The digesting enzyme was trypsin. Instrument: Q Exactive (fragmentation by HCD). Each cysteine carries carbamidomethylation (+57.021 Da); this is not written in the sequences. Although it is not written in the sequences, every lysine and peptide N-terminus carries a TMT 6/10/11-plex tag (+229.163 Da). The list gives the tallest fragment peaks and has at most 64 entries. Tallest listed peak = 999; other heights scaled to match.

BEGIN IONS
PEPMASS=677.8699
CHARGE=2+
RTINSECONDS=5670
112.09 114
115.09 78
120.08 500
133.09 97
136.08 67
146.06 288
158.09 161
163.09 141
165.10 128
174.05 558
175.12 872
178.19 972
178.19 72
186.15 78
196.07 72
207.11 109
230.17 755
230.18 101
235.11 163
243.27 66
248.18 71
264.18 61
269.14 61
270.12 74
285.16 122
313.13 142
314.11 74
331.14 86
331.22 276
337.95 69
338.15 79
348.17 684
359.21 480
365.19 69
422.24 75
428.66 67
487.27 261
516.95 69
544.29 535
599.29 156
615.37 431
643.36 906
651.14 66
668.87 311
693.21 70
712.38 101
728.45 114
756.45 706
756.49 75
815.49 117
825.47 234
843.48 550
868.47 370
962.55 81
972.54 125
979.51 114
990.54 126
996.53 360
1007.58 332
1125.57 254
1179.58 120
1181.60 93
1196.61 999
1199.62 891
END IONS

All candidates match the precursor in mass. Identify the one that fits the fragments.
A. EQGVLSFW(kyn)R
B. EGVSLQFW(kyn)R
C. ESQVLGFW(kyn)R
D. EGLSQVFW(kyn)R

Answer: A

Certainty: highly likely
Identified fragments: 112.09: imm(R-NH3), 120.08: imm(F), 158.09: y1-NH3, 175.12: y1, 207.11: int. SF-CO, 230.17: tag ion, 235.11: int. SF, 285.16: int. QGV, 331.22: a1, 338.15: int. FW(kyn), 348.17: y2-NH3, 359.21: b1, 365.19: y2, 487.27: b2, 544.29: b3, 599.29: y4, 615.37: a4, 643.36: b4, 668.87: precursor-H2O²⁺, 712.38: y5, 728.45: a5, 756.45: b5, 815.49: a6, 825.47: b6-H2O, 843.48: b6, 868.47: y7, 962.55: a7, 972.54: b7-H2O, 979.51: y8-NH3, 990.54: b7, 996.53: y8